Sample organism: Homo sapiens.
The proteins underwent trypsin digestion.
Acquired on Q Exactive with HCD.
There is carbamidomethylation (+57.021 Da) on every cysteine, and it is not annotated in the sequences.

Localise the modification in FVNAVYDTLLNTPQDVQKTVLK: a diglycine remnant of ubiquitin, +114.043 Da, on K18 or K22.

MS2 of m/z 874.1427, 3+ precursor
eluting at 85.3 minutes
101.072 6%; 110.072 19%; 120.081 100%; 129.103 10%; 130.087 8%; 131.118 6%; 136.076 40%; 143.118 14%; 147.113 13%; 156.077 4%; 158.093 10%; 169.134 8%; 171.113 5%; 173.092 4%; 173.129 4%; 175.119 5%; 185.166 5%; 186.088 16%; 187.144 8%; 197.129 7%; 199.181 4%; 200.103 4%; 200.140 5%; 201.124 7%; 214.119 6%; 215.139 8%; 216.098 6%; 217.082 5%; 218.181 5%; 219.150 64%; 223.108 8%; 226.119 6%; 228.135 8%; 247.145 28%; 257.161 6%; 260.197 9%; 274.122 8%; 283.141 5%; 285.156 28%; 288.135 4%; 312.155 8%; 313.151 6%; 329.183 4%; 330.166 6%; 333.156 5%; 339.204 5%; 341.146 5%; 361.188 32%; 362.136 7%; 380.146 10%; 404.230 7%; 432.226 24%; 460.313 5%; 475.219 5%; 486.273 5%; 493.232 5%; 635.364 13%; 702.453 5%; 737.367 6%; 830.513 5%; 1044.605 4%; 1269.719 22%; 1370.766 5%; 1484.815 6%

The modification resides on K18; written in full, FVNAVYDTLLNTPQDVQK(+114.04)TVLK. Compatible with y1 at 147.113, y2 at 260.197 and y4 at 460.313: K18. Not compatible: K22.

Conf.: 99%
Peak assignments: 101.072 (Imm-Q), 120.081 (Imm-F), 129.103 (y1-18), 130.087 (y1-17), 136.076 (Imm-Y), 143.118 (internal-AV-28), 147.113 (y1), 158.093 (internal-NA-28), 171.113 (internal-AV), 173.129 (internal-TV-28), 186.088 (internal-NA), 187.144 (internal-TL-28), 197.129 (internal-TL-18), 200.140 (internal-LN-28), 201.124 (internal-TV), 214.119 (internal-VN), 215.139 (internal-TL), 216.098 (internal-NT), 217.082 (internal-DT), 219.150 (a2), 226.119 (internal-PQ), 228.135 (internal-LN), 247.145 (b2), 260.197 (y2), 285.156 (internal-VNA), 312.155 (internal-DTL-18), 313.151 (internal-NTP), 329.183 (internal-LNT), 330.166 (internal-DTL), 341.146 (internal-PQD), 361.188 (b3), 362.136 (internal-YDT-18), 380.146 (internal-YDT), 404.230 (a4), 432.226 (b4), 460.313 (y4), 493.232 (internal-YDTL), 635.364 (y10(2+)), 702.453 (y5), 830.513 (y6), 1044.605 (y8), 1269.719 (y10), 1370.766 (y11), 1484.815 (y12)